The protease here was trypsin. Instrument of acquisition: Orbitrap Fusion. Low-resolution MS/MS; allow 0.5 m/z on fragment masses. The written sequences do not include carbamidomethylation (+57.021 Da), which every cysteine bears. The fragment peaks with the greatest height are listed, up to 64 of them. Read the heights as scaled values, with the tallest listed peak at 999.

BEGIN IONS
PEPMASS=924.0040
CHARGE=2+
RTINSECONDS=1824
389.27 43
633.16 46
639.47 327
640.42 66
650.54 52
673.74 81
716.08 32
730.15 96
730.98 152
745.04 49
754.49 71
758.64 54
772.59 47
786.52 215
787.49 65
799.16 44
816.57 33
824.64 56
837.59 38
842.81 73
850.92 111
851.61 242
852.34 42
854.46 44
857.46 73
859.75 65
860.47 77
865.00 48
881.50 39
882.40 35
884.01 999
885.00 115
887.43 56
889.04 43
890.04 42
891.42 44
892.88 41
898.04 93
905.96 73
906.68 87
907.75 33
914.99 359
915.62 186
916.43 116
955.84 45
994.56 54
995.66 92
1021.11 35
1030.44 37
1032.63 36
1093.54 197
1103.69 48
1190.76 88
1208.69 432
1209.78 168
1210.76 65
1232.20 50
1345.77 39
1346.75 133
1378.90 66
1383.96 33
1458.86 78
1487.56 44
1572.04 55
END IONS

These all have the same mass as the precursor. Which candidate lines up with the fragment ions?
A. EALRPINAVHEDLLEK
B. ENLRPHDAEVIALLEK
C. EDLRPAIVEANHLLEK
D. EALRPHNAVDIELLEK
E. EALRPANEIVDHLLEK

Option E.

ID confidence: almost certain, 99%
Peaks accounted for:
- 389.27: y3
- 639.47: y5
- 640.42: y5 isotope
- 673.74: b12++
- 730.15: b13++
- 754.49: y6
- 786.52: b14++
- 881.50: b8
- 914.99: precursor-H2O++
- 994.56: b9
- 1093.54: b10
- 1190.76: b11-H2O
- 1208.69: b11
- 1345.77: b12
- 1458.86: b13
- 1572.04: b14